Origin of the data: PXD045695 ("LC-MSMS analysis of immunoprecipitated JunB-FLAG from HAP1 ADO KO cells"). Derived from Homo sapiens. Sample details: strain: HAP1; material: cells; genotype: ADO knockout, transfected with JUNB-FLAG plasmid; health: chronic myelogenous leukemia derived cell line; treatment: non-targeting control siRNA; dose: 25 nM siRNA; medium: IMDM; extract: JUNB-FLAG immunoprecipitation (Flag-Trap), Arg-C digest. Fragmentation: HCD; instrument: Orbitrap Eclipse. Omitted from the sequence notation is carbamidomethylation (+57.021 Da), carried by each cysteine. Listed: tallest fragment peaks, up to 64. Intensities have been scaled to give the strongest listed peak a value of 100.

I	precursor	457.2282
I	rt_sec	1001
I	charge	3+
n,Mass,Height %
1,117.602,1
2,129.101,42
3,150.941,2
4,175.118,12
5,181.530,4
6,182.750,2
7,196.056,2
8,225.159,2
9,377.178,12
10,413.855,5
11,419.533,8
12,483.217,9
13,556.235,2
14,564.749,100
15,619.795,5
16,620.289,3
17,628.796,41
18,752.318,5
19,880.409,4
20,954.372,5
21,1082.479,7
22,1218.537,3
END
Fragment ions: 175.118 y1+; 377.178 y3+; 483.217 y8++; 564.749 y9++; 628.796 y10++; 419.533 y10+++; 556.235 y9-NH3++; 619.795 y10-H2O++; 620.289 y10-NH3++; 225.159 b2-NH3+
Peptide: IKYSRETDSDR
Conf.: confident
Modifications: none | Chemical formula: C56H92N18O22 | Calculated monoisotopic mass: 1368.6634 Da | Error: -0.4 ppm | Intensity explained: 70% | Bonds covered: 5 of 10 | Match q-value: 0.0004 | From protein: RNA-binding protein 6 (RBM6, P78332) | Position in protein: 1031-1041 | Species: Homo sapiens | Observed mass: 1368.663 Da